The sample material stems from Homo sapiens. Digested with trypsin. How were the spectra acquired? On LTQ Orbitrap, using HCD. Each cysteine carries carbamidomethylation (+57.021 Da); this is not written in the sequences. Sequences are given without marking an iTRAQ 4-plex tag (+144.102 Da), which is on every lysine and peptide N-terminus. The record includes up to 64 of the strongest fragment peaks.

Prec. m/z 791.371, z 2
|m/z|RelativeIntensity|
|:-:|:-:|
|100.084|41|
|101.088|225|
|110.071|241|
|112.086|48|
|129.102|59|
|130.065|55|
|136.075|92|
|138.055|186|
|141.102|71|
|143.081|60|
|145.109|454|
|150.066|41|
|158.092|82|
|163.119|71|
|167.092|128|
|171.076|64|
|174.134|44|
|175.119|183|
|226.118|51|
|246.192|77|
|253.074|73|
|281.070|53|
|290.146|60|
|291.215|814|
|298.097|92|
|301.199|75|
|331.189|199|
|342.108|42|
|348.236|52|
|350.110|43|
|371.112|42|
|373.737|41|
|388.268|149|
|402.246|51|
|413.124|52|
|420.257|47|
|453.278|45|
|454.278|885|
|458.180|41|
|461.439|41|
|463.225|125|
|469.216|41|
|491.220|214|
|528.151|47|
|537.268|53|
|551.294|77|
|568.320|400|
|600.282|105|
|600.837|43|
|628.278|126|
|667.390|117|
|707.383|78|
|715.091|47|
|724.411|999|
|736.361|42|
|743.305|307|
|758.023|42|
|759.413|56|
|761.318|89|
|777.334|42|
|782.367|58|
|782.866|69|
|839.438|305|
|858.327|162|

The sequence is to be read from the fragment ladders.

Precursor: m/z 791.371; charge: 2+; neutral mass: 1580.727 Da.

The y ladder begins at 19.018 (water plus a proton) and is read from the C-terminus:
y1 291.215: +272.197 = K(+144.10)
y2 454.278: +163.063 = Y
y3 568.320: +114.042 = N
y4 667.390: +99.070 = V
y5 724.411: +57.021 = G
y6 839.438: +115.027 = perhaps D
Remaining mass between the last y ion and MH+: 742.30 = a stretch of undetermined residues

Reading from the N-terminal end, the b series starts at a proton (1.007):
b1 331.189: +330.182 = W with the terminal +144.10
b2 491.220: +160.031 = C(+57.02)
b3 628.278: +137.058 = H
b4 743.305: +115.027 = D
b5 858.327: +115.022 = perhaps D

The steps fix WCHD[gap 115.022]GVNYK, where a mass stands for residues that they leave open.

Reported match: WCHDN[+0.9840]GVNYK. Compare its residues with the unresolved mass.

115.022 = N[+0.9840] (calculated 115.027)
Total: 1580.729 Da calculated, 1580.727 Da from the precursor.

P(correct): 0.99
Fragment assignments: 724.411 is y5+ | 454.278 is y2+ | 291.215 is y1+ | 145.109 is cleaved tag | 568.320 is y3+ | 743.305 is b4+ | 839.438 is y6+ | 110.071 is imm H | 491.220 is b2+ | 331.189 is b1+ | 858.327 is b5+ | 628.278 is b3+ | 463.225 is a2+ | 667.390 is y4+ | 600.282 is a3+ | 298.097 is int. CH | 136.075 is imm Y | 707.383 is y5-NH3+ | 551.294 is y3-NH3+ | 782.866 is precursor-H2O++ M+1 | 782.367 is precursor-H2O++ | 413.124 is int. CHD | 528.151 is int. CHDN[+0.9840] | 458.180 is b6++